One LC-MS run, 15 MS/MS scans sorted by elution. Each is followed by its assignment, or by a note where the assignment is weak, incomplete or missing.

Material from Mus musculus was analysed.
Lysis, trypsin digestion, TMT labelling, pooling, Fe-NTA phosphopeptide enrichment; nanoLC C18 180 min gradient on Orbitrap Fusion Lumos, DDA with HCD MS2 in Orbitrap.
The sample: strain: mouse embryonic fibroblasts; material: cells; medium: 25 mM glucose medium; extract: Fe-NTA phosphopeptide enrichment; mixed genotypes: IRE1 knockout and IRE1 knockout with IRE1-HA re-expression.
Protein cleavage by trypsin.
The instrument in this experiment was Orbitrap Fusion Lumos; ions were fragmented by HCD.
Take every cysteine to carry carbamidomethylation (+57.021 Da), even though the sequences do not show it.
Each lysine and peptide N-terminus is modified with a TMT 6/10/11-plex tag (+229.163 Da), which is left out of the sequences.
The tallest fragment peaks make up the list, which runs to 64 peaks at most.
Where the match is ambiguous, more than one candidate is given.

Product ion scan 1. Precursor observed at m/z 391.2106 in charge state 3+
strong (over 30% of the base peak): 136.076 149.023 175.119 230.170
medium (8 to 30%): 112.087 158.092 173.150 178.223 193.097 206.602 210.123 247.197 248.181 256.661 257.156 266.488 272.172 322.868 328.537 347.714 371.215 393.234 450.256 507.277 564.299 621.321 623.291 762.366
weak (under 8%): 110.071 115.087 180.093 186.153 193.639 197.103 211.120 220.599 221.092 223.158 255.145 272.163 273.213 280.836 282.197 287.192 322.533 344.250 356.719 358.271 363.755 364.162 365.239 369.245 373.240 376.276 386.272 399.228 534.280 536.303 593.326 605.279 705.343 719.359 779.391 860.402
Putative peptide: YGGGGYGRR (prob. 99%)
Modifications: only the fixed ones
Explained intensity: 48%
Bond coverage: 6 of 8
From protein: Serine/arginine-rich splicing factor 2 (Srsf2, Q62093)
Protein's organism: Mus musculus
Assignments: y(1) (175.119), y(8) (779.391), b(1) (393.234), b(2) (450.256), b(3) (507.277), b(4) (564.299), b(5) (621.321), y(1)-NH3 (158.092), y(3)-NH3 (371.215), y(4)-NH3 (534.280), y(7)-NH3 (705.343), y(8)-NH3 (762.366), a(1) (365.239), a(4) (536.303), a(5) (593.326), immonium R-NH3 (112.087), immonium Y (136.076), cleaved tag (230.170)

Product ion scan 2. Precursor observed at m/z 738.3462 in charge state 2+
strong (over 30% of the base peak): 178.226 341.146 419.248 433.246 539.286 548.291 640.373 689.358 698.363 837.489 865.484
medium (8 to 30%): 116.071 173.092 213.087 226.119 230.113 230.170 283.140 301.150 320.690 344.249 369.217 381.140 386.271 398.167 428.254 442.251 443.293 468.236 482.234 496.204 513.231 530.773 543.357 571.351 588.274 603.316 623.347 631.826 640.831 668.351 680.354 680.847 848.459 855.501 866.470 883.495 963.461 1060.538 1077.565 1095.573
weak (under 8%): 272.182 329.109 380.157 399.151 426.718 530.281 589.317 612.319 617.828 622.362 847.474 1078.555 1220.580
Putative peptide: RGQS(+79.97)PQPDQGP (prob. 99%)
Modifications: phosphorylation on S4
Explained intensity: 56%
Bond coverage: 7 of 10
From protein: Retinoic acid receptor gamma (Rarg, P18911)
Protein's organism: Mus musculus
Assignments: y(1) (116.071), y(2) (173.092), y(3) (301.150), y(5) (513.231), b(1) (386.271), b(2) (443.293), b(3) (571.351), b(6) (963.461), b(6)²⁺ (482.234), b(8)²⁺ (588.274), y(3)-H2O (283.140), y(4)-H2O (398.167), y(4)-NH3 (399.151), y(5)-NH3 (496.204), b(4)-H3PO4 (640.373), b(5)-H3PO4²⁺ (369.217), b(6)-H3PO4 (865.484), b(6)-H3PO4²⁺ (433.246), b(8)-H3PO4 (1077.565), b(8)-H3PO4²⁺ (539.286), b(9)-H3PO4²⁺ (603.316), b(10)-H3PO4²⁺ (631.826), a(3) (543.357), parent-H3PO4²⁺ (689.358), int PD (213.087), int PQ (226.119), int QPD (341.146), cleaved tag (230.170)

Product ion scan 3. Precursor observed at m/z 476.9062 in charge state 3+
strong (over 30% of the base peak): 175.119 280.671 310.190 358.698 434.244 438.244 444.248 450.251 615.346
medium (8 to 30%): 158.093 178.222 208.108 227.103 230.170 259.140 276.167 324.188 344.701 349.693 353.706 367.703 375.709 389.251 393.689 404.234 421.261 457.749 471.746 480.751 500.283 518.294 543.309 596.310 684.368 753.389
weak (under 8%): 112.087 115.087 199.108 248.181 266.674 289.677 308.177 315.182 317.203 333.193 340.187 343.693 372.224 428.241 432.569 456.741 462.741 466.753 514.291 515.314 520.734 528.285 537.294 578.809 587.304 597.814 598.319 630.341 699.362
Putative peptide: SSRSS(+79.97)PELTR (prob. 95%)
Modifications: phosphorylation on S5
Explained intensity: 56%
Bond coverage: 9 of 9
From protein: Serine/arginine repetitive matrix protein 2 (Srrm2, Q8BTI8)
Protein's organism: Mus musculus
Assignments: y(1) (175.119), y(2) (276.167), y(3) (389.251), y(4) (518.294), y(5) (615.346), y(5)²⁺ (308.177), b(1) (317.203), b(2) (404.234), b(3)²⁺ (280.671), b(4)²⁺ (324.188), b(7)²⁺ (520.734), y(1)-NH3 (158.093), y(2)-NH3 (259.140), y(3)-NH3 (372.224), y(4)-H2O (500.283), y(5)-NH3 (598.319), y(6)-H3PO4 (684.368), b(3)-NH3 (543.309), b(4)-NH3 (630.341), b(4)-H2O²⁺ (315.182), b(5)-H3PO4²⁺ (358.698), b(7)-H3PO4²⁺ (471.746), b(8)-H3PO4²⁺ (528.285), b(9)-H3PO4²⁺ (578.809), parent-H3PO4³⁺ (444.248), int PE-CO (199.108), int PE (227.103), int PEL (340.187), immonium R-NH3 (112.087), cleaved tag (230.170)

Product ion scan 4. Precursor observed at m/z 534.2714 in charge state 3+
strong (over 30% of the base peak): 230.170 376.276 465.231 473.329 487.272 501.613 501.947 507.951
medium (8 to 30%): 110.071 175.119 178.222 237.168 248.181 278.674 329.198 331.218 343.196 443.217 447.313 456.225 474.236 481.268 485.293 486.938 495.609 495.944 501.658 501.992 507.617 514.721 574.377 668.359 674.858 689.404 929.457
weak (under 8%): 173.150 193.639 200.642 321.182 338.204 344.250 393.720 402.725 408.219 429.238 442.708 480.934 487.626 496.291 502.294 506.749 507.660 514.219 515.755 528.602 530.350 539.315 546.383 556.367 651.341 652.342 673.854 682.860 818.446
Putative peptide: RTS(+79.97)EEDTPK (prob. 80%) / RT(+79.97)SEEDTPK (prob. 15%)
From protein: Inhibitor of growth protein 5 (Ing5, Q9D8Y8)
Protein's organism: Mus musculus
Assignments (best match): y(1) (376.276), y(2) (473.329), y(2)²⁺ (237.168), y(3) (574.377), y(4) (689.404), y(5) (818.446), b(1)²⁺ (193.639), b(6)²⁺ (514.219), y(3)-H2O (556.367), b(3)-H3PO4²⁺ (278.674), b(4)-H3PO4²⁺ (343.196), b(6)-H3PO4 (929.457), b(6)-H3PO4²⁺ (465.231), b(7)-H3PO4²⁺ (515.755), parent-H3PO4³⁺ (501.613), cleaved tag (230.170)

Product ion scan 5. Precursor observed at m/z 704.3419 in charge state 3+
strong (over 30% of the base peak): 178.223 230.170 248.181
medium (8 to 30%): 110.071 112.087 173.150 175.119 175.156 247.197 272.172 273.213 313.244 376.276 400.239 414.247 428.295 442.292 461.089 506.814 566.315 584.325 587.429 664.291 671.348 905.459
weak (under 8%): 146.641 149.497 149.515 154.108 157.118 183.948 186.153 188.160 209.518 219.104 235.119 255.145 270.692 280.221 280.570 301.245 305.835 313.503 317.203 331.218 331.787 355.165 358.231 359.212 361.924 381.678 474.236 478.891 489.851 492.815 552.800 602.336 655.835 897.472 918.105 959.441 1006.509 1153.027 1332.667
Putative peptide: TS(+79.97)PSPPTQTPHQEAAPR (prob. 95%)
Modifications: phosphorylation on S2
Explained intensity: 39%
Bond coverage: 8 of 16
From protein: Anion exchange protein 2 (Slc4a2, P13808)
Protein's organism: Mus musculus
Assignments: y(1) (175.119), y(2) (272.172), y(4) (414.247), y(6) (671.348), y(8) (905.459), y(9) (1006.509), y(12) (1332.667), b(1) (331.218), y(2)-NH3 (255.145), b(2)-H3PO4 (400.239), b(4)-H3PO4 (584.325), b(4)-H2O (664.291), b(7)-H2O (959.441), immonium H (110.071), immonium R-NH3 (112.087), cleaved tag (230.170)

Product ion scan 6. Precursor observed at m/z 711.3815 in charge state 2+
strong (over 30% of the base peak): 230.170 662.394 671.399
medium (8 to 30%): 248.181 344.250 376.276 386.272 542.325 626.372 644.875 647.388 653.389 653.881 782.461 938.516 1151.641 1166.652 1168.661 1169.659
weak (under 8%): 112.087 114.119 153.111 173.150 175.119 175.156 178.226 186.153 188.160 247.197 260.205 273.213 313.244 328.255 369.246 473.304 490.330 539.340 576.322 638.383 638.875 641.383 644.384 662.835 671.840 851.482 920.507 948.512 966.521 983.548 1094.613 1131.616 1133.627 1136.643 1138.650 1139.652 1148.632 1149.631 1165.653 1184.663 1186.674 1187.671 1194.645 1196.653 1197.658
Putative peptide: RSS(+79.97)GVSYK (prob. 98%)
Modifications: phosphorylation on S3
Explained intensity: 40%
Bond coverage: 6 of 7
From protein: Cation-independent mannose-6-phosphate receptor (Igf2r, Q07113)
Protein's organism: Mus musculus
Assignments: y(1) (376.276), y(2) (539.340), y(3) (626.372), y(5) (782.461), b(1) (386.272), b(2) (473.304), y(6)-H3PO4 (851.482), y(7)-H3PO4 (938.516), b(3)-H3PO4 (542.325), b(7)-H3PO4 (948.512), parent-H3PO4²⁺ (662.394), immonium R-NH3 (112.087), cleaved tag (230.170)

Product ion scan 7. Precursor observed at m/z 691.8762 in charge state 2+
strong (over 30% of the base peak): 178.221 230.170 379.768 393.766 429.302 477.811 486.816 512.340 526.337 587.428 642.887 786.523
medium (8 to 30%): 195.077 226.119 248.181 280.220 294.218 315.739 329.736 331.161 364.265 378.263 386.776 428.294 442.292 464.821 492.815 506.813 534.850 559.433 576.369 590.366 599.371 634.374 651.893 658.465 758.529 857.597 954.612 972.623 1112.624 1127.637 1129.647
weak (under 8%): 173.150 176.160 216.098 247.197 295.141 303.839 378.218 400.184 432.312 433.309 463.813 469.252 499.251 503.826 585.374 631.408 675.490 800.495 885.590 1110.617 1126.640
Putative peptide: KAQVS(+79.97)PQS (prob. 98%)
Modifications: phosphorylation on S5
Explained intensity: 37%
Bond coverage: 5 of 7
From protein: Serine/arginine repetitive matrix protein 1 (Srrm1, Q52KI8)
Protein's organism: Mus musculus
Assignments: y(3) (331.161), b(1) (587.428), b(2) (658.465), b(3) (786.523), b(4) (885.590), y(2)-H2O (216.098), y(4)-H3PO4 (400.184), y(5)-H3PO4 (499.251), b(5)-H3PO4 (954.612), b(5)-H3PO4²⁺ (477.811), b(6)-H3PO4²⁺ (526.337), b(7)-H3PO4²⁺ (590.366), a(1) (559.433), a(3) (758.529), a(4) (857.597), parent-H3PO4²⁺ (642.887), cleaved tag (230.170)

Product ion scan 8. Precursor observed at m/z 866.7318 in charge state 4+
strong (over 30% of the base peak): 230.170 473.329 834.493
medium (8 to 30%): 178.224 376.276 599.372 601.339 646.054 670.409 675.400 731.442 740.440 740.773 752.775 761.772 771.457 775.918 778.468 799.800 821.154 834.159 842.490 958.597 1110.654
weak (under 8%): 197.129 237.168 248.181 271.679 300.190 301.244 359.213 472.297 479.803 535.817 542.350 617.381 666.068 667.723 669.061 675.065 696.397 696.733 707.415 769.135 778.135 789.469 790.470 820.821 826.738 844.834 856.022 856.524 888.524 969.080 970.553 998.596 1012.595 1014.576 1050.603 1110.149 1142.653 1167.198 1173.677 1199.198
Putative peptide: ELEKPM(+15.99)QSKPQSPVIQATAGS(+79.97)PK (prob. 99%)
Modifications: oxidation on M6 and phosphorylation on S21
Explained intensity: 46%
Bond coverage: 8 of 22
From protein: Brefeldin A-inhibited guanine nucleotide-exchange protein 2 (Arfgef2, A2A5R2)
Protein's organism: Mus musculus
Assignments: y(1) (376.276), y(2) (473.329), y(2)²⁺ (237.168), b(1) (359.213), b(2) (472.297), b(3) (601.339), b(4) (958.597), b(4)²⁺ (479.803), b(12)³⁺ (696.397), b(14)³⁺ (761.772), y(3)-H3PO4 (542.350), y(3)-H3PO4²⁺ (271.679), y(4)-H3PO4 (599.372), y(4)-H3PO4²⁺ (300.190), y(5)-H3PO4 (670.409), y(6)-H3PO4 (771.457), y(7)-H3PO4 (842.490), y(8)-H3PO4 (970.553), cleaved tag (230.170), b(12)³⁺ 13C (696.733)

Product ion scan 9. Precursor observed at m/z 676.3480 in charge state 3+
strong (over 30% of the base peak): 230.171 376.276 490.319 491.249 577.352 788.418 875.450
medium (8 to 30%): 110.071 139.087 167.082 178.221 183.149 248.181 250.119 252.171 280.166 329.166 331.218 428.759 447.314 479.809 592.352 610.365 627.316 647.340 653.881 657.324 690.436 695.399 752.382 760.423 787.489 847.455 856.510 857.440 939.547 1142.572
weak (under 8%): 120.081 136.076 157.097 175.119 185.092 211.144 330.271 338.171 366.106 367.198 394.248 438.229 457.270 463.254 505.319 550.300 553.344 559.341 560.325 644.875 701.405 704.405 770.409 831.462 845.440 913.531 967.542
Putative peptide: TCPSLSPTS(+79.97)PLSNK (prob. 98%)
Modifications: phosphorylation on S9
Explained intensity: 67%
Bond coverage: 9 of 13
From protein: E3 SUMO-protein ligase PIAS1 (Pias1, O88907)
Protein's organism: Mus musculus
Assignments: y(1) (376.276), y(2) (490.319), y(3) (577.352), y(4) (690.436), y(5) (787.489), y(5)²⁺ (394.248), b(1) (331.218), b(2) (491.249), b(5) (788.418), b(6) (875.450), y(3)-H2O (559.341), y(3)-NH3 (560.325), y(6)-H3PO4 (856.510), y(6)-H3PO4²⁺ (428.759), b(4)-H2O (657.324), b(5)-H2O (770.409), b(6)-H2O (857.440), b(9)-H3PO4 (1142.572), a(2) (463.254), a(5) (760.423), a(6) (847.455), int PS-CO (157.097), int PS-H2O (167.082), int PL-CO (183.149), int PS (185.092), int PL (211.144), int PTS(+79.97) (366.106), cleaved tag (230.171)

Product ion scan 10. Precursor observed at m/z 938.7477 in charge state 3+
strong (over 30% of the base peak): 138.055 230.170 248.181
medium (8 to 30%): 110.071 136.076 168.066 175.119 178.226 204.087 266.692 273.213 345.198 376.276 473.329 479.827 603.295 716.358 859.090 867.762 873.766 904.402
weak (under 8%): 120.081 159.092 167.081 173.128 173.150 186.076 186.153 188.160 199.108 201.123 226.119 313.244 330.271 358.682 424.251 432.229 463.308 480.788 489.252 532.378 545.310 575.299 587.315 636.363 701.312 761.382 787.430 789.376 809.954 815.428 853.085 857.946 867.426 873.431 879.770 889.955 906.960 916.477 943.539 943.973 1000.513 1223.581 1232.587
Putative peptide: DSGNWDTS(+79.97)GSELS(+79.97)EGELEKR (prob. 35%) / DSGNWDTSGS(+79.97)ELS(+79.97)EGELEKR (prob. 35%) / DSGNWDT(+79.97)SGSELS(+79.97)EGELEKR (prob. 20%)
From protein: Pre-mRNA-processing factor 40 homolog A (Prpf40a, Q9R1C7)
Protein's organism: Mus musculus
Assignments (best match): y(1) (175.119), y(2) (532.378), y(2)²⁺ (266.692), y(6)²⁺ (480.788), y(7)²⁺ (545.310), b(1) (345.198), b(2) (432.229), b(3) (489.252), b(4) (603.295), b(5) (789.376), b(6) (904.402), y(6)-NH3 (943.539), y(9)-H3PO4²⁺ (636.363), a(4) (575.299), a(5) (761.382), immonium W (159.092), cleaved tag (230.170)

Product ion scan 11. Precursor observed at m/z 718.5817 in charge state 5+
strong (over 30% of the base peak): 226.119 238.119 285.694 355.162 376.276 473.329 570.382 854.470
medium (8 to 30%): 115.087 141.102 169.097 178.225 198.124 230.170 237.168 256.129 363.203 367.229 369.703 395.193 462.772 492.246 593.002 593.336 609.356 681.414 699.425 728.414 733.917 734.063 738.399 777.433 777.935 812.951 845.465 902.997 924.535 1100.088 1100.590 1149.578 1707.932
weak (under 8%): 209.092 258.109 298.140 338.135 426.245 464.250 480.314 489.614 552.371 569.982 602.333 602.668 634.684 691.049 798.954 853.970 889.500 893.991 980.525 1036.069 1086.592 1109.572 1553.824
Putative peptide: HLEELEEKSAT(+79.97)PPPAEPASLPQEPPK (prob. 99%)
Modifications: phosphorylation on T11
Explained intensity: 83%
Bond coverage: 15 of 25
From protein: Ras GTPase-activating protein-binding protein 2 (G3bp2, P97379)
Protein's organism: Mus musculus
Assignments: y(1) (376.276), y(2) (473.329), y(2)²⁺ (237.168), y(3) (570.382), y(3)²⁺ (285.694), y(4) (699.425), y(6) (924.535), y(6)²⁺ (462.772), b(1) (367.229), b(2) (480.314), b(3) (609.356), b(4) (738.399), b(4)²⁺ (369.703), b(5)²⁺ (426.245), b(6) (980.525), b(7) (1109.572), b(8)²⁺ (733.917), b(8)³⁺ (489.614), b(9)²⁺ (777.433), b(10)²⁺ (812.951), y(3)-H2O (552.371), y(4)-H2O (681.414), b(11)-H3PO4 (1707.932), b(11)-H3PO4²⁺ (854.470), b(12)-H3PO4²⁺ (902.997), b(16)-H3PO4²⁺ (1100.088), int PA-CO (141.102), int PA (169.097), int PQ-CO (198.124), int PQ (226.119), int PAS-H2O (238.119), int PAS (256.129), int QE (258.109), int PAE (298.140), int PQE (355.162), int PPPA (363.203), int PPAE (395.193), int PPPAE (492.246), cleaved tag (230.170), b(9)²⁺ 13C (777.935), b(16)-H3PO4²⁺ 13C (1100.590)

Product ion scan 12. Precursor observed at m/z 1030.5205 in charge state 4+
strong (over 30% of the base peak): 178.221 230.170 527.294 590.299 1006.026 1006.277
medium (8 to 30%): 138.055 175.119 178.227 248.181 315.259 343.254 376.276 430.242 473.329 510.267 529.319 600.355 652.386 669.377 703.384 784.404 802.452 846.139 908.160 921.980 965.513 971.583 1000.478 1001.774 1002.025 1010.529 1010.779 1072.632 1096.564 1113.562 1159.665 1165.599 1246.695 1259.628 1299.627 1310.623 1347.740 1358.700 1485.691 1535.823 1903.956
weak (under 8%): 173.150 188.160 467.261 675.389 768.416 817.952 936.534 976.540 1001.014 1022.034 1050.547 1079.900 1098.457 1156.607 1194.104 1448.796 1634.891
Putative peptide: LGEAS(+79.97)DSELADADKASVASEVSTTSSTSKPPTGR (prob. 80%) / LGEASDS(+79.97)ELADADKASVASEVSTTSSTSKPPTGR (prob. 15%)
From protein: Centrosomal protein of 170 kDa (Cep170, Q6A065)
Protein's organism: Mus musculus
Assignments (best match): y(1) (175.119), y(4) (430.242), y(5) (527.294), y(7) (971.583), y(8) (1072.632), y(9) (1159.665), y(10) (1246.695), y(11) (1347.740), y(12) (1448.796), y(13) (1535.823), y(13)²⁺ (768.416), y(14) (1634.891), y(14)²⁺ (817.952), y(21)³⁺ (846.139), y(23)³⁺ (908.160), y(28)³⁺ (1079.900), b(1) (343.254), b(3) (529.319), b(4) (600.355), b(8) (1098.457), y(5)-NH3 (510.267), b(5)-H3PO4 (669.377), b(6)-H3PO4 (784.404), b(8)-H3PO4 (1000.478), b(9)-H3PO4 (1113.562), b(11)-H3PO4 (1299.627), b(13)-H3PO4 (1485.691), b(14)-H3PO4²⁺ (921.980), b(16)-H3PO4²⁺ (1001.014), b(17)-H3PO4²⁺ (1050.547), b(20)-H3PO4²⁺ (1194.104), a(1) (315.259), parent-H3PO4⁴⁺ (1006.026), cleaved tag (230.170), parent-H3PO4⁴⁺ 13C (1006.277)

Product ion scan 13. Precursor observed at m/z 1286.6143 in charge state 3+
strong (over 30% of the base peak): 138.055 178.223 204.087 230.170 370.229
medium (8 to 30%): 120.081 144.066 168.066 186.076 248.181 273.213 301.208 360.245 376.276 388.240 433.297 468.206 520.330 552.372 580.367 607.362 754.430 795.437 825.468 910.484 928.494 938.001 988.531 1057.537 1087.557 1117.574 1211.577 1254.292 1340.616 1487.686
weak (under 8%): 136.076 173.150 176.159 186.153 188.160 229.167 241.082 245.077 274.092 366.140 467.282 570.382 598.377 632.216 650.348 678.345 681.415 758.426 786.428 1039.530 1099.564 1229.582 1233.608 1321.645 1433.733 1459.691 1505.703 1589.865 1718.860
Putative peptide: AS(+79.97)PITNDGEDEFVPSDGLDKDEYAFSSGK (prob. 98%)
Modifications: phosphorylation on S2
Explained intensity: 55%
Bond coverage: 14 of 28
From protein: DNA topoisomerase 2-beta (Top2b, Q64511)
Protein's organism: Mus musculus
Assignments: y(1) (376.276), y(2) (433.297), y(3) (520.330), y(4) (607.362), y(5) (754.430), y(6) (825.468), y(7) (988.531), y(8) (1117.574), y(10) (1589.865), y(10)²⁺ (795.437), y(13)²⁺ (938.001), y(16)²⁺ (1087.557), b(1) (301.208), b(2) (468.206), b(4) (678.345), y(8)-H2O (1099.564), y(10)-H2O²⁺ (786.428), b(2)-H3PO4 (370.229), b(3)-H3PO4 (467.282), b(4)-H3PO4 (580.367), b(5)-H3PO4 (681.415), b(7)-H3PO4 (910.484), b(10)-H3PO4 (1211.577), b(11)-H3PO4 (1340.616), b(12)-H3PO4 (1487.686), a(1) (273.213), a(4) (650.348), int ED (245.077), immonium F (120.081), immonium Y (136.076), cleaved tag (230.170)

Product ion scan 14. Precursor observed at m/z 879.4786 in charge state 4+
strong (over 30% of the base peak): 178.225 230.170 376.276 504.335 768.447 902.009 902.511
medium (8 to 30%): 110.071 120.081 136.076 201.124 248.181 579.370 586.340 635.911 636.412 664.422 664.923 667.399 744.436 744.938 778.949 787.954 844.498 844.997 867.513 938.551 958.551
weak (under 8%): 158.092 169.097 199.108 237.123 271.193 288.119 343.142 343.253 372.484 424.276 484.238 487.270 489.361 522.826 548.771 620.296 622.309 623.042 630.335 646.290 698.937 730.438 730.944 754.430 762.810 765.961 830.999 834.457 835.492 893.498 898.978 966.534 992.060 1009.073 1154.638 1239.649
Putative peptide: ALEKGSLLGCSIDITSAADSEAVTYQK (prob. 99%)
Modifications: only the fixed ones
Explained intensity: 66%
Bond coverage: 16 of 26
Assignments: y(1) (376.276), y(2) (504.335), y(3) (667.399), y(4) (768.447), y(5) (867.513), y(6) (938.551), b(6)²⁺ (522.826), b(7)²⁺ (579.370), b(8)²⁺ (635.911), b(9)²⁺ (664.422), b(10)²⁺ (744.436), b(11)²⁺ (787.954), b(12)²⁺ (844.498), b(13)²⁺ (902.009), b(14)²⁺ (958.551), b(15)²⁺ (1009.073), b(11)-H2O²⁺ (778.949), b(12)-H2O²⁺ (835.492), b(13)-NH3²⁺ (893.498), int SL (201.124), int SEA (288.119), immonium Y (136.076), cleaved tag (230.170), b(8)²⁺ 13C (636.412), b(10)²⁺ 13C (744.938), b(12)²⁺ 13C (844.997), b(13)²⁺ 13C (902.511)

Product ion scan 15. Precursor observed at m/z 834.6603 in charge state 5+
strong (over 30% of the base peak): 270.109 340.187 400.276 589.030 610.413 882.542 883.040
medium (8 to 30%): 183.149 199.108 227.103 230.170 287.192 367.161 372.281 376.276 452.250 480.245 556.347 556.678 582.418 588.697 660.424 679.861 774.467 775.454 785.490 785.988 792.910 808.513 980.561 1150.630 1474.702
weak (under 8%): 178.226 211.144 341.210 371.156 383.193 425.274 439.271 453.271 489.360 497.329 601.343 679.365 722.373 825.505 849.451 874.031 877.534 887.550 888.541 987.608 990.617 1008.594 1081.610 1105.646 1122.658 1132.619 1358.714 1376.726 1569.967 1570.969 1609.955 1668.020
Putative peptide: GIPLPTGDTS(+79.97)PEPELLPGDPLPPPKEVINGNIK (prob. 98%)
Modifications: phosphorylation on S10
Explained intensity: 86%
Bond coverage: 17 of 32
From protein: Eukaryotic translation initiation factor 3 subunit G (Eif3g, Q9Z1D1)
Protein's organism: Mus musculus
Assignments: y(1) (376.276), y(2) (489.360), y(4) (660.424), y(5) (774.467), y(6) (887.550), y(10) (1569.967), y(10)²⁺ (785.490), y(11)³⁺ (556.347), y(12)²⁺ (882.542), y(12)³⁺ (588.697), y(14)²⁺ (987.608), b(1) (287.192), b(2) (400.276), b(3) (497.329), b(4) (610.413), b(6) (808.513), b(8) (980.561), b(9) (1081.610), b(12) (1474.702), y(11)-NH3²⁺ (825.505), y(12)-NH3²⁺ (874.031), b(10)-H3PO4 (1150.630), b(12)-H3PO4 (1376.726), a(2) (372.281), a(4) (582.418), int IP-CO (183.149), int PT (199.108), int IP (211.144), int PE (227.103), int PGD (270.109), int PEL (340.187), int PGDP (367.161), int PTGD (371.156), int LPGD (383.193), int PELL (453.271), int PGDPL (480.245), int PEPELL (679.365), int PPPKEV (877.534), cleaved tag (230.170), y(11)³⁺ 13C (556.678), y(12)³⁺ 13C (589.030), y(10)²⁺ 13C (785.988), y(12)²⁺ 13C (883.040), y(10) 13C (1570.969)